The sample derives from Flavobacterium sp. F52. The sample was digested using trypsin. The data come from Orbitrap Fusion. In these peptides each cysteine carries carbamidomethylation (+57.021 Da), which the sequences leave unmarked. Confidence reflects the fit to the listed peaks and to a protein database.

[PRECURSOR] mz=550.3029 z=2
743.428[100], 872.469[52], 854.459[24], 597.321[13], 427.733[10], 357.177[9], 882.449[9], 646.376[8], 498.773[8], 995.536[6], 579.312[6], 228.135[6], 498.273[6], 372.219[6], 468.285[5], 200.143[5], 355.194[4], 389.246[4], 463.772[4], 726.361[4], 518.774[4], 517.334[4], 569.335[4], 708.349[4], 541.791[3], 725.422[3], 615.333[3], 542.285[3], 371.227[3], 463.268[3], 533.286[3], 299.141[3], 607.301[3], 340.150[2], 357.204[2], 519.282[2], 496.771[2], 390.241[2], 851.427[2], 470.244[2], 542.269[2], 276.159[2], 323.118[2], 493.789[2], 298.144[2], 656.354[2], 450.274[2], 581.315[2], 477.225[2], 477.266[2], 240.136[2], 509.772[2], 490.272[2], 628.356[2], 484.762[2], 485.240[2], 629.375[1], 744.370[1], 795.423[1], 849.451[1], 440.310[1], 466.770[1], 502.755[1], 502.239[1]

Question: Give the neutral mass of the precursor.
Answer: 1098.591 Da, found by subtracting 1.00728 from the m/z and multiplying the difference by 2.

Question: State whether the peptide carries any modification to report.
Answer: The answer is no.

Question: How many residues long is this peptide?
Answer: The peptide has 9 residues.

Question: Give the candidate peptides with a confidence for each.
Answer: NIEPEKLEK
Reliability: 99%

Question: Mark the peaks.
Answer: 200.14 [a2], 228.14 [b2], 276.16 [y2], 340.15 [b3-NH3], 357.18 [b3], 371.23 [y3-H2O], 372.22 [y6++], 427.73 [y7-H2O++], 468.29 [internal PEKL], 484.76 [y8-NH3++], 517.33 [y4], 541.79 [parent-NH3++], 597.32 [internal PEKLE], 646.38 [y5], 725.42 [y6-H2O], 743.43 [y6], 854.46 [y7-H2O], 872.47 [y7]

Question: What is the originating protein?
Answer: Hydroxymethylglutaryl-CoA synthase (SAMN02927916_4194, A0ABY0M2H1, Flavobacterium anhuiense), residues 27 to 35; it is shared, with other genes numbering 2.